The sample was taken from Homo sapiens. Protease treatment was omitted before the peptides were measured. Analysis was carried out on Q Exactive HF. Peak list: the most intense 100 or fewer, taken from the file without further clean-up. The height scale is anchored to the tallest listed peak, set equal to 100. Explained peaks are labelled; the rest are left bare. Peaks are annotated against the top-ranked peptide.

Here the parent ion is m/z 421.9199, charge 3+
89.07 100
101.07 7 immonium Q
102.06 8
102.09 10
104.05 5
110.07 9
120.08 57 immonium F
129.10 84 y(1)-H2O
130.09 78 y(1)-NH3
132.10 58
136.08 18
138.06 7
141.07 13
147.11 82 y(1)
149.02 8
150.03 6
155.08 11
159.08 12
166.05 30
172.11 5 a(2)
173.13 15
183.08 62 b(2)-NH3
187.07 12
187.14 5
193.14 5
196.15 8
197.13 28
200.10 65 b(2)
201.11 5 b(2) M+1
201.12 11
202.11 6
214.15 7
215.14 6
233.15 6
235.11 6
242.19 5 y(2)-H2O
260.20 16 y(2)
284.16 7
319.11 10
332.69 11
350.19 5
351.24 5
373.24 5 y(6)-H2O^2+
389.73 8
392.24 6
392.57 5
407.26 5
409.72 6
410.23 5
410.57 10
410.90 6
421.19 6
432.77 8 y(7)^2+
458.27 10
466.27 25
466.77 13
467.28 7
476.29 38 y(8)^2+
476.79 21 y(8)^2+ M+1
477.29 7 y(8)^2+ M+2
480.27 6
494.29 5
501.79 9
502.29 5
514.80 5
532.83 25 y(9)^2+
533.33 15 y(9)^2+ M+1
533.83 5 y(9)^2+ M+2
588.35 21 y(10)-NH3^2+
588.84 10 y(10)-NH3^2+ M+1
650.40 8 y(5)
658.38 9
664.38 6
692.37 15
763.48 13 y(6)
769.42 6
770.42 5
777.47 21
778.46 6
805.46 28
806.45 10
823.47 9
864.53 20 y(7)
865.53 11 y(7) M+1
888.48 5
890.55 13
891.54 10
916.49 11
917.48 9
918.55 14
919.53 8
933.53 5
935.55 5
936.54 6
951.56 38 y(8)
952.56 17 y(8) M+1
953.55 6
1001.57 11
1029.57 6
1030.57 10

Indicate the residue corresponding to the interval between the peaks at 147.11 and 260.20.
Gap 113.09: leucine or isoleucine (L/I), residue mass 113.08.

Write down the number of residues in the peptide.
Peptide length = 11 residues.

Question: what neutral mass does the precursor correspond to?
Multiplying (m/z − 1.00728) by 3 gives a neutral mass of 1262.738 Da.

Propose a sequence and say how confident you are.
{"AQLSTIRSFLK": "99%"}

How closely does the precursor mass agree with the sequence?
The expected m/z is 421.9188, making the error +2.5 ppm.